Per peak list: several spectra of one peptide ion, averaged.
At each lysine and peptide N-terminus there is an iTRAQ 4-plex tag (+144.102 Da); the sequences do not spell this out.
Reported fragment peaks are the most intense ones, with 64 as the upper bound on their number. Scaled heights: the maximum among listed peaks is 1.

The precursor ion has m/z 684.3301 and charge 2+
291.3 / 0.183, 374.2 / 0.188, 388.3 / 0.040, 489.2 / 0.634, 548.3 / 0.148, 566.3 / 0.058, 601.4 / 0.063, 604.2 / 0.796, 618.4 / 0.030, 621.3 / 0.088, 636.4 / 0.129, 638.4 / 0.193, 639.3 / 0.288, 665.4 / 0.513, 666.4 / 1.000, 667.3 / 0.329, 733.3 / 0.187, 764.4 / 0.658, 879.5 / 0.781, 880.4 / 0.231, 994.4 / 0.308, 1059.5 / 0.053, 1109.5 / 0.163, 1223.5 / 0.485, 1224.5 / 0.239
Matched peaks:
291.3	y1
548.3	y4
764.4	y6
879.5	y7
994.4	y8
1109.5	y9
374.2	b2
489.2	b3
604.2	b4
733.3	b5
618.4	y5-NH3
1059.5	b9-H2O
880.4	y7 M+1
Proposed peptide: NDDDESLGSK [0.99]
Mods: only the fixed ones | Molecular formula: C49[13C]6H90N14[15N]2O24 | Calculated mass: 1366.6456 Da | Bond coverage: 7 of 9 | Protein: Light-harvesting complex-like protein 3 isotype 1, chloroplastic (LIL3.1, Q9SYX1) | Residues: 251-260 | Species: Arabidopsis thaliana | Order taken from the database: L7-S9

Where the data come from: The biological source of the sample is Arabidopsis thaliana. Frag. method: CID. Low-resolution MS/MS; allow 0.5 m/z on fragment masses.